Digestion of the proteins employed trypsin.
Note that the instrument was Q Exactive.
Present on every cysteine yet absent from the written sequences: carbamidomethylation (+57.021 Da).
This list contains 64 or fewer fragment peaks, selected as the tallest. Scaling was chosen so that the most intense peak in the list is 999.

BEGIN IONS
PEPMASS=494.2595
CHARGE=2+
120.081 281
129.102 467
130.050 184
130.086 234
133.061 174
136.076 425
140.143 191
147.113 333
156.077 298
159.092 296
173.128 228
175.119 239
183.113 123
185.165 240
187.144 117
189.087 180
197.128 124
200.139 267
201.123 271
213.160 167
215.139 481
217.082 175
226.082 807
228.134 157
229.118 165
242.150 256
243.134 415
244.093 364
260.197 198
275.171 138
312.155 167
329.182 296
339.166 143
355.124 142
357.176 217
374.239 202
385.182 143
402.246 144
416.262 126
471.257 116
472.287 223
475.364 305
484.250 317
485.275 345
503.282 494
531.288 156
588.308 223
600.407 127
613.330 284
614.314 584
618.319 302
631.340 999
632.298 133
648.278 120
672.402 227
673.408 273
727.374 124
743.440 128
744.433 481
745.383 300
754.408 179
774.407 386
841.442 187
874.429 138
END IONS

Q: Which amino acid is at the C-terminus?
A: Lysine [K].

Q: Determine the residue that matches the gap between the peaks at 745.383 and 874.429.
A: They sit 129.046 apart, and that matches glutamate (E) (residue mass 129.043).

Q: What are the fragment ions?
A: y1 (147.113); y2 (275.171); y3 (374.239); y5 (631.340); y6 (745.383); y7 (874.429); b2 (243.134); b3 (357.176); y1-H2O (129.102); y1-NH3 (130.086); y4-NH3 (485.275); y5-H2O (613.330); y5-NH3 (614.314); y6-H2O (727.374); b3-H2O (339.166); a2 (215.139); a3 (329.182)

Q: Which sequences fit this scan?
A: LENEQVQK - confident

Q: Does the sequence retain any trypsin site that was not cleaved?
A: None were missed.